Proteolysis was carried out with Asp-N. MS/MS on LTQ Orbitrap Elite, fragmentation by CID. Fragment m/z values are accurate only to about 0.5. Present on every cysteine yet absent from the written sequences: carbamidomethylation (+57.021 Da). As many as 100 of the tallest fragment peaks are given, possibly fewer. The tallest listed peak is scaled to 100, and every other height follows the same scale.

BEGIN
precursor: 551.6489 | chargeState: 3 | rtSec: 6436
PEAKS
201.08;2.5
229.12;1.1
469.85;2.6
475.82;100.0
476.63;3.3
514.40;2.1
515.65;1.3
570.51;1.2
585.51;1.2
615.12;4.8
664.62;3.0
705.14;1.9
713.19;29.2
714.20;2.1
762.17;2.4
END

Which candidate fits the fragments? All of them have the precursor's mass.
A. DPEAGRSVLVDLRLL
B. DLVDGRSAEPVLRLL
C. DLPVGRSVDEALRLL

C, that is, DLPVGRSVDEALRLL. Matched ions (b and y): 6 for A, 6 for B and 11 for C.

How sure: near certain, 99%
Matched peaks:
* 229.12 = b2
* 475.82 = y13+++
* 514.40 = y4
* 585.51 = y5
* 615.12 = y11++
* 664.62 = y12++
* 713.19 = y13++